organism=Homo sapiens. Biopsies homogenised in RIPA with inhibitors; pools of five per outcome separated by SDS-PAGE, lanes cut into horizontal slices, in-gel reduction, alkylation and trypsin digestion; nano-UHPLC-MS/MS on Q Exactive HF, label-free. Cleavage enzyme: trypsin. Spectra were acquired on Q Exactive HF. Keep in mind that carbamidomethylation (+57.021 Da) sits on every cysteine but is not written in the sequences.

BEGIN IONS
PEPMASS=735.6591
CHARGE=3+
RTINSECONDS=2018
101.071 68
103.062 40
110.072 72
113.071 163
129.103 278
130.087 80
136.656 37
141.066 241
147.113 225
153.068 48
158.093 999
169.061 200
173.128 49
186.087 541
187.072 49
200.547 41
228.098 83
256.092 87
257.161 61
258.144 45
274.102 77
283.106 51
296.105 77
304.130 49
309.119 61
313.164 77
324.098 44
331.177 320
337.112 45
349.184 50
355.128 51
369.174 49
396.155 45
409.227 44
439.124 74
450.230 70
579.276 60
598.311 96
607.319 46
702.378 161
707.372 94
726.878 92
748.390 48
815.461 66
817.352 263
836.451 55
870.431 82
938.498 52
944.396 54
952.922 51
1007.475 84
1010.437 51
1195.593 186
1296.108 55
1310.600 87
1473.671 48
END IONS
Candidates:
- NADGTICYDSTHYKETW[Oxidation]K, probability 90%
Chemical formula: C95H137N25O34S
Theoretical neutral mass: 2203.9480 Da
Precursor error: +3.4 ppm
Cleavages seen: 13 of 17
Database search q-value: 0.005
From protein: Aldo-keto reductase family 1 member A1 (AKR1A1, P14550)
Location: 128-145
Species: Homo sapiens
Observed mass: 2203.955 Da
Fragment matches: 147.113 is y1, 349.184 is y2, 450.230 is y3, 579.276 is y4, 707.372 is y5, 870.431 is y6, 1007.475 is y7, 1195.593 is y9, 1310.600 is y10, 1473.671 is y11, 817.352 is y12(2+), 952.922 is y15(2+), 1010.437 is y16(2+), 186.087 is b2, 129.103 is y1-18, 130.087 is y1-17, 331.177 is y2-18, 944.396 is y15-17(2+), 169.061 is b2-17, 283.106 is b3-18, 158.093 is a2, 187.072 is int. AD, 256.092 is int. DGT-18, 258.144 is int. KE, 274.102 is int. DGT, 296.105 is int. CY-28, 304.130 is int. TW[Oxidation], 324.098 is int. CY, 110.072 is immonium H